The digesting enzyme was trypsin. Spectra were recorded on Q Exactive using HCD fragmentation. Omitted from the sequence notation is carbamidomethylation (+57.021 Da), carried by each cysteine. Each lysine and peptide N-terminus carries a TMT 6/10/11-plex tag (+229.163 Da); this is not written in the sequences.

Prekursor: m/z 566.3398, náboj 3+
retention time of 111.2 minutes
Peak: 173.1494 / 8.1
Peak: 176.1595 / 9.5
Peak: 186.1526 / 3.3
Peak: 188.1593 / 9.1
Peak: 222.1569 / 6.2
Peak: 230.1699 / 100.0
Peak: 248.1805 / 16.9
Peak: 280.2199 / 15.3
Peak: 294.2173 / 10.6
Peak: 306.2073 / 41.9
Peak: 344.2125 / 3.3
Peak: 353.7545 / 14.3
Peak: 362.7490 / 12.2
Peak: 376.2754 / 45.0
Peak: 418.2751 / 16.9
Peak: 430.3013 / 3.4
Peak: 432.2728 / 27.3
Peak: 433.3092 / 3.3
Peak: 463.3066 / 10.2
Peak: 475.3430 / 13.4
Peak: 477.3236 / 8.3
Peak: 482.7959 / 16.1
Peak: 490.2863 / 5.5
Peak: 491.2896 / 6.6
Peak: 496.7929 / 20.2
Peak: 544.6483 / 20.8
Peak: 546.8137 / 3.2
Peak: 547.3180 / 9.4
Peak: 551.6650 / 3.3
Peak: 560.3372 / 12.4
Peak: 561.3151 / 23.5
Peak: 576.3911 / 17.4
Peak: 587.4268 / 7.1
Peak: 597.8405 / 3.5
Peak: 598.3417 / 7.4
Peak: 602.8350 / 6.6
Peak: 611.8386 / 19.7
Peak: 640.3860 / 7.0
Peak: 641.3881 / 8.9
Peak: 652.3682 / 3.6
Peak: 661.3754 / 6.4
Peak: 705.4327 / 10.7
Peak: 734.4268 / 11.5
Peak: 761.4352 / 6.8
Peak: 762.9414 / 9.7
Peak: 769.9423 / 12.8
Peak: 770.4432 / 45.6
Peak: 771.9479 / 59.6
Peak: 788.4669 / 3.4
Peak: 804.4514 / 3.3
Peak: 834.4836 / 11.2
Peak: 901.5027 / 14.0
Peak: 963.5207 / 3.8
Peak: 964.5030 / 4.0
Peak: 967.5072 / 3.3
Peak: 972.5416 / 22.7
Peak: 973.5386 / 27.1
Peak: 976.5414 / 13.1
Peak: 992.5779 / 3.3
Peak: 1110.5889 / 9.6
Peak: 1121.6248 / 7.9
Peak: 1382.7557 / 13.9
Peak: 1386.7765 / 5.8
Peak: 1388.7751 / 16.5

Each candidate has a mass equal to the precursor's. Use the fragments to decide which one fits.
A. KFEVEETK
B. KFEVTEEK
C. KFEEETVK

Answer C: KFEEETVK. Looking at matched b and y ions, we get 9 for A, 8 for B and 16 for C.

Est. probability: 0.99
Explained peaks:
* 230.17 = cleaved tag
* 294.22 = b_1²⁺
* 344.21 = y_4-H2O²⁺
* 376.28 = y_1
* 432.27 = b_3²⁺
* 475.34 = y_2
* 496.79 = b_4²⁺
* 560.34 = prec-H2O³⁺
* 561.32 = b_5²⁺
* 576.39 = y_3
* 587.43 = b_1
* 602.84 = b_6-H2O²⁺
* 611.84 = b_6²⁺
* 652.37 = b_7-H2O²⁺
* 661.38 = b_7²⁺
* 705.43 = y_4
* 834.48 = y_5
* 963.52 = y_6
* 992.58 = b_4
* 1110.59 = y_7
* 1121.62 = b_5